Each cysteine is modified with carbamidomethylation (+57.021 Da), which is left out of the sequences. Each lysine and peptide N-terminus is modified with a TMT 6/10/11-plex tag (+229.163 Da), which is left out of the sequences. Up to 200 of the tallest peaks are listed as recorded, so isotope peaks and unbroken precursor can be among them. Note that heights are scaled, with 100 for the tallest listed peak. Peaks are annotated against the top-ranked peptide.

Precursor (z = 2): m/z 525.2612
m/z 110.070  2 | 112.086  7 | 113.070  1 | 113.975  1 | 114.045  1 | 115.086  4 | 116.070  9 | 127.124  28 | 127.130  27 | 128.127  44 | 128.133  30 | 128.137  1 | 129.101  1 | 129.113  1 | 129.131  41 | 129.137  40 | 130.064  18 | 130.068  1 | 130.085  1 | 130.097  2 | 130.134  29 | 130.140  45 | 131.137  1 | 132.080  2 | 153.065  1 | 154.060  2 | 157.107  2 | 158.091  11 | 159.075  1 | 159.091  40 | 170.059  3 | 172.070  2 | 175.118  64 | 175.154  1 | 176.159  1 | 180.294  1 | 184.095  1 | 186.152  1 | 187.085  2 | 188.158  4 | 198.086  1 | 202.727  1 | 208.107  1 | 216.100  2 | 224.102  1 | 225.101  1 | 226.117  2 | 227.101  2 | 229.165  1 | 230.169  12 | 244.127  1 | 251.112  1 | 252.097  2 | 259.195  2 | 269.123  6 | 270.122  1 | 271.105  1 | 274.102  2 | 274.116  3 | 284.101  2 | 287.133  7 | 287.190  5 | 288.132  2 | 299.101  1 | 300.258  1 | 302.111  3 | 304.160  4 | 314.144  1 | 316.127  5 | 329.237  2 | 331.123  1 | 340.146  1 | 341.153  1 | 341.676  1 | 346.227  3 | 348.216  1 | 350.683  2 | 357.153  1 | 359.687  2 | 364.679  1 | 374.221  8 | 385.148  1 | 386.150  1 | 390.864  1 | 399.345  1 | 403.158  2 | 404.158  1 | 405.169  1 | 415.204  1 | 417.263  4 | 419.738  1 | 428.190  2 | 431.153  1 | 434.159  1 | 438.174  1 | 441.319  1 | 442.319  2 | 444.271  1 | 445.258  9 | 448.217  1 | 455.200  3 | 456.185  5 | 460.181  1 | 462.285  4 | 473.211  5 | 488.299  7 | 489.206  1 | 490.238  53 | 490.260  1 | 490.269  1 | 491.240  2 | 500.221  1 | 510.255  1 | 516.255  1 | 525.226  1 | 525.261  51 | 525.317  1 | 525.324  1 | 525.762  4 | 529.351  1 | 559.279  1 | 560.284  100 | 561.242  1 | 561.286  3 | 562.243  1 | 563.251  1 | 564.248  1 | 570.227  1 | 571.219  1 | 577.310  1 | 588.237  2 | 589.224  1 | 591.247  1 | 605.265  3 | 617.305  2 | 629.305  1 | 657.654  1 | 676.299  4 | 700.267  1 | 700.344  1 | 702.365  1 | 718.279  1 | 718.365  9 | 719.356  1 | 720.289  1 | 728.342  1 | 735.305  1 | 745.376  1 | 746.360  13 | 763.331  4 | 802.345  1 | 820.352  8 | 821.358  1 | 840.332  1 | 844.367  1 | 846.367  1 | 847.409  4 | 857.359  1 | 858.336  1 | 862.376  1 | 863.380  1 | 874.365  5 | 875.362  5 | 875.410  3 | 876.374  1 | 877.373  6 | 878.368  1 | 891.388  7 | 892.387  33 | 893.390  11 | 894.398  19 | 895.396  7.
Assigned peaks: y1 at 175.118, y2 at 304.160, y3 at 490.238, y4 at 605.265, y5 at 676.299, y6 at 763.331, b1 at 287.190, b2 at 374.221, b3 at 445.258, b4 at 560.284, b5 at 746.360, b6 at 875.410, y1-H2O at 157.107, y1-NH3 at 158.091, y2-NH3 at 287.133, y3-NH3 at 473.211, y4-NH3 at 588.237, a1 at 259.195, a2 at 346.227, a3 at 417.263, a5 at 718.365, a6 at 847.409, prec-H2O^2+ at 516.255, prec^2+ at 525.261, internal SA at 159.075, internal SAD at 274.102, internal DW-CO at 274.116, internal WE-CO at 288.132, internal DW at 302.111, internal WE at 316.127, internal DWE at 431.153, internal SADW at 460.181, imm R-NH3 at 112.086, imm R at 129.113, imm W at 159.091, intact tag at 230.169, reporter at 127.124, reporter at 127.130, reporter at 128.127, reporter at 128.133, reporter at 128.137, reporter at 129.131, reporter at 129.137, reporter at 130.134, reporter at 130.140, reporter at 131.137, y3 13C at 491.240, prec^2+ 13C at 525.762, b4 13C at 561.286
Match: GSADWER (99%)
Mods: only the fixed ones
Error: -5.9 ppm
Matched intensity: 74%
Bond coverage: 6 of 6
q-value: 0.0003
Precursor neutral mass: 1048.508 Da
Residues the ladder does not order: none

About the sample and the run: Digest: trypsin. Fragmentation was carried out by HCD.